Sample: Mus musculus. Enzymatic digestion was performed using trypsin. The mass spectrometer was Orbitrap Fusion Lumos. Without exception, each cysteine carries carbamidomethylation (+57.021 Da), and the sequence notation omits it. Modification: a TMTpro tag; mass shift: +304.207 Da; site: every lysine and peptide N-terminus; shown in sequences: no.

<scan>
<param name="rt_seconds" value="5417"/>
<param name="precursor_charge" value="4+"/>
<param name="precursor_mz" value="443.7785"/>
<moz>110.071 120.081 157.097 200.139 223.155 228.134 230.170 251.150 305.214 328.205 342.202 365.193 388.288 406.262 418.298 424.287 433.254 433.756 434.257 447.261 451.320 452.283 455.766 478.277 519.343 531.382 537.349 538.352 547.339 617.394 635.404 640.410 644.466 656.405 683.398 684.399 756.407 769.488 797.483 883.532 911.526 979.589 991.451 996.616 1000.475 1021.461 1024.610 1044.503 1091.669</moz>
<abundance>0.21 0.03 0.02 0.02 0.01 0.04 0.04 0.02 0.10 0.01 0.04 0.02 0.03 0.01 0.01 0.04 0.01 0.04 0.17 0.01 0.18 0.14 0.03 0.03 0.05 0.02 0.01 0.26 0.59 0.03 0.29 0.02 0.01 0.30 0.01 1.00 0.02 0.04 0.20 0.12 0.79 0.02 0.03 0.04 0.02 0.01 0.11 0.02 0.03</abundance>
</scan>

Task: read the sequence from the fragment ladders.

Neutral mass 1771.085 Da (precursor m/z 443.7785, 4+).

Take water plus a proton (19.018) as the start and read the y series from the C-terminus:
y1 451.320: +432.302 = K(+304.21)
y2 538.352: +87.032 = S
y3 635.404: +97.052 = P
From the final y ion to the whole peptide (MH+): 1136.69 = a gap of unknown composition

b ladder, starting at 1.007 for a proton, read from the N-terminus:
b1 434.257: +433.250 = E with the terminal +304.21
b2 547.339: +113.082 = L/I
b3 684.399: +137.060 = H
b4 797.483: +113.084 = L/I
b5 911.526: +114.043 = N
b6 1024.610: +113.084 = L/I

Joining the ladders at b 1024.610 and y 635.404: 113.09 = L/I

Match: ELHINLIPSK, calculated mass 1771.085 Da. Caveat: nothing in these steps tells L from I.

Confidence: 99%
Peak identities: 110.071 (imm H) | 200.139 (internal IN-CO) | 223.155 (internal LH-CO) | 228.134 (internal IN) | 251.150 (internal LH) | 305.214 (intact tag) | 365.193 (internal HIN) | 406.262 (a1) | 434.257 (b1) | 447.261 (b5-H2O 2+) | 451.320 (y1) | 478.277 (internal LHIN) | 519.343 (a2) | 538.352 (y2) | 547.339 (b2) | 617.394 (y3-H2O) | 635.404 (y3) | 656.405 (a3) | 684.399 (b3) | 769.488 (a4) | 797.483 (b4) | 883.532 (a5) | 911.526 (b5) | 996.616 (a6) | 1024.610 (b6)